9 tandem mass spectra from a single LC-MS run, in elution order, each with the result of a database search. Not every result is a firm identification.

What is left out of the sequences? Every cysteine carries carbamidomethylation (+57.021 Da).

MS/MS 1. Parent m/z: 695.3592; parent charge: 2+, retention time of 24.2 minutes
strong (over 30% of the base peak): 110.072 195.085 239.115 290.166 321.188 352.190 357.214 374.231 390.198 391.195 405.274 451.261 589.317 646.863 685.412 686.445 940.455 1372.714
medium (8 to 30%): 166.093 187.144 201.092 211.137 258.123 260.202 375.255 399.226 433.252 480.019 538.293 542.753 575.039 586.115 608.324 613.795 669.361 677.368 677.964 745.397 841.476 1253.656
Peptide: HTLVSS[Phospho]PLTNLK (probable)
Molecular formula: C58H101N16O21P
Calculated monoisotopic mass: 1388.7065 Da
Error: -1.9 ppm
Measured neutral mass: 1388.704 Da
Ion assignments: {"110.072": "immonium H", "239.115": "b2", "260.202": "y2", "352.190": "b3", "357.214": "y3-NH3", "374.231": "y3", "433.252": "b4-H2O", "451.261": "b4", "538.293": "b5", "613.795": "b11-NH3 2+", "685.412": "y6", "841.476": "y8-H3PO4"}

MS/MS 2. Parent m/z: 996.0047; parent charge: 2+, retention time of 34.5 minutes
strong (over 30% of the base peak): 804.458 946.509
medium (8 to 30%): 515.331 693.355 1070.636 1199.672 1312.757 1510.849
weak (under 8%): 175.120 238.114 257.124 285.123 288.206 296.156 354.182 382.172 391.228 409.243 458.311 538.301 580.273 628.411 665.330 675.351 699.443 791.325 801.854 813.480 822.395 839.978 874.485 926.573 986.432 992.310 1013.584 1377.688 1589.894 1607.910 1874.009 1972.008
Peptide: unassigned
Measured neutral mass: 1989.995 Da

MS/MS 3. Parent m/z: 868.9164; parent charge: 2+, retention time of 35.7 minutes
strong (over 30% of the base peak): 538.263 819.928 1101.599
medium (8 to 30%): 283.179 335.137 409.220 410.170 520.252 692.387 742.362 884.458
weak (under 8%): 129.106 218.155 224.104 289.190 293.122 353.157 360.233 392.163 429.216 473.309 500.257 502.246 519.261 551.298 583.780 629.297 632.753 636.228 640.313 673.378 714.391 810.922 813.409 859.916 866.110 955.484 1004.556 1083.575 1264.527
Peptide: unknown
Measured neutral mass: 1735.818 Da

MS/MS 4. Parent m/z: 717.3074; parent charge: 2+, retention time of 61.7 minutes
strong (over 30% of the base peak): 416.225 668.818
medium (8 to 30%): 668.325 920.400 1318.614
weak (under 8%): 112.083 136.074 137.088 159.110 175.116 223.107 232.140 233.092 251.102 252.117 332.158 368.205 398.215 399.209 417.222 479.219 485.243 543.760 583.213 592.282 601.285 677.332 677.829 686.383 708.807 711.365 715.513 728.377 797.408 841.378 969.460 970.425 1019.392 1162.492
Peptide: YSVEESRS[Phospho]PSGR (secure)
Molecular formula: C55H89N18O25P
Calculated monoisotopic mass: 1432.5984 Da
Error: +1.3 ppm
Measured neutral mass: 1432.600 Da
Ion assignments: {"136.074": "immonium Y", "175.116": "y1", "223.107": "a2", "232.140": "y2", "233.092": "b2-H2O", "251.102": "b2", "332.158": "b3-H2O", "398.215": "y4-H2O", "416.225": "y4", "479.219": "b4", "485.243": "y5-H3PO4", "583.213": "y5", "668.325": "prec-H3PO4 2+", "708.807": "prec-NH3 2+", "728.377": "y7-H3PO4", "920.400": "b8-H3PO4"}

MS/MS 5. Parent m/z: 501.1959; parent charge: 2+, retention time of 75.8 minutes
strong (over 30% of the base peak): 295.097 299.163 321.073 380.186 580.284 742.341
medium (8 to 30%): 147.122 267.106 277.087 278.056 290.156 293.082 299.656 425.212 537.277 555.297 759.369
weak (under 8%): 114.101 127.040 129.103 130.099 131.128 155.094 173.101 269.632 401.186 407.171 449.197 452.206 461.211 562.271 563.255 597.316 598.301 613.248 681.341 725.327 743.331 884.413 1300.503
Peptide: unidentified
Measured neutral mass: 1000.377 Da

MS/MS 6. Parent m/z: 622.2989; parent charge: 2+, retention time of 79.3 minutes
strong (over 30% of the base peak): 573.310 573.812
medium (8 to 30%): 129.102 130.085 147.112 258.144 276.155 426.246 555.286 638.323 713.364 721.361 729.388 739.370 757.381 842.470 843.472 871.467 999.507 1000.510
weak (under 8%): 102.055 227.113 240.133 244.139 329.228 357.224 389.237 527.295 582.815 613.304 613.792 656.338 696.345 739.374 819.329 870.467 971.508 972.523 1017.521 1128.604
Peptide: RSIS[Phospho]ETTLEK (probable)
Molecular formula: C48H87N14O22P
Calculated monoisotopic mass: 1242.5857 Da
Error: -2.0 ppm
Measured neutral mass: 1242.583 Da
Ion assignments: {"102.055": "immonium E", "129.102": "y1-H2O", "130.085": "y1-NH3", "147.112": "y1", "227.113": "b2-NH3", "244.139": "b2", "258.144": "y2-H2O", "276.155": "y2", "329.228": "a3", "357.224": "b3", "389.237": "y3", "426.246": "b4-H3PO4", "555.286": "b5-H3PO4", "573.310": "prec-H3PO4 2+", "656.338": "b6-H3PO4", "757.381": "b7-H3PO4", "870.467": "b8-H3PO4", "999.507": "b9-H3PO4"}

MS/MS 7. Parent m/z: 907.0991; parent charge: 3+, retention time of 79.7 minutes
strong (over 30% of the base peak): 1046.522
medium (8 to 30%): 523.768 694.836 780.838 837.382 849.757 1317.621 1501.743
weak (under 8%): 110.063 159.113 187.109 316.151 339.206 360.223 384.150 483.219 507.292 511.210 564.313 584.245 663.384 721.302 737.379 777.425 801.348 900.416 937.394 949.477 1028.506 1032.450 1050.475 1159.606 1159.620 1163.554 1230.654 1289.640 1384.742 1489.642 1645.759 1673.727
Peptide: unknown
Measured neutral mass: 2718.275 Da

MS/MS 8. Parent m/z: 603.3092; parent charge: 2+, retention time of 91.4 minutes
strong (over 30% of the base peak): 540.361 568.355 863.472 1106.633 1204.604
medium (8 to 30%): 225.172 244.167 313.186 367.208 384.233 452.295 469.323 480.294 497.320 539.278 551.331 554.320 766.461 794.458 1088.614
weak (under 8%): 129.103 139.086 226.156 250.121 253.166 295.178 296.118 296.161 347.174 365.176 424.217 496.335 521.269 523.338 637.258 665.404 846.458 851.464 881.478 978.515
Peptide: unknown
Measured neutral mass: 1204.604 Da

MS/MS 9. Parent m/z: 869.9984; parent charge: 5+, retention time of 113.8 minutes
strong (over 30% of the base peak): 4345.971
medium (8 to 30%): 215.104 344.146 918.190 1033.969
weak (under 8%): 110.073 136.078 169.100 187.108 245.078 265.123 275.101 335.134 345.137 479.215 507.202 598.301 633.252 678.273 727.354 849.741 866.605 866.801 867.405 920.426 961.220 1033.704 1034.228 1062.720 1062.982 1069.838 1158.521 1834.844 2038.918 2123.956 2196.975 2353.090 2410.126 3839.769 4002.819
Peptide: not identified
Measured neutral mass: 4344.956 Da

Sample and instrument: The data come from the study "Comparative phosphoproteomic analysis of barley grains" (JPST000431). Recorded for this sample: organism: Hordeum vulgare; material: seed embryo; extract: phosphopeptide enrichment (HAMMOC). Proteins were cut into peptides with trypsin. MS/MS acquired on TripleTOF 5600.